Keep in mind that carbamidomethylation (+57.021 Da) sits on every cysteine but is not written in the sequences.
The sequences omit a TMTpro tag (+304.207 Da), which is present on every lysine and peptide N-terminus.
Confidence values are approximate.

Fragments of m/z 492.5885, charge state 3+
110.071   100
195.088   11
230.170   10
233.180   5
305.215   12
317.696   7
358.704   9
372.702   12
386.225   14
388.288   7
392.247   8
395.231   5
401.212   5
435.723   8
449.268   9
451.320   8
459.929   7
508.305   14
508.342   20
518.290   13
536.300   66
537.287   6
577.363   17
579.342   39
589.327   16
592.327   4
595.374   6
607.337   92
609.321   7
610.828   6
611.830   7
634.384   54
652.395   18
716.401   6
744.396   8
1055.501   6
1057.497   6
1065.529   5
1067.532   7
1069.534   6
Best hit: SGSAHGS[+79.9663]GK (0.99)
Calculated monoisotopic mass: 1474.7427 Da | Precursor mass error: +0.7 ppm | Species: Homo sapiens | Measured neutral mass: 1474.744 Da
Annotated peaks:
- 110.071: immonium H
- 195.088: int HG
- 305.215: whole tag
- 317.696: y4-H3PO4^2
- 372.702: b5^2
- 386.225: y5-H3PO4^2
- 392.247: b1
- 401.212: b6^2
- 435.723: b7-H3PO4^2
- 449.268: b2
- 451.320: y1
- 459.929: parent-H3PO4^3
- 508.305: a3
- 508.342: y2
- 518.290: b3-H2O
- 536.300: b3
- 577.363: y3-H3PO4
- 579.342: a4
- 589.327: b4-H2O
- 607.337: b4
- 634.384: y4-H3PO4
- 716.401: a5
- 744.396: b5

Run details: Sample species: Homo sapiens. Experimental condition: material: cortical organoids. The protease used was trypsin. Instrument: Orbitrap Fusion Lumos; fragmentation: HCD.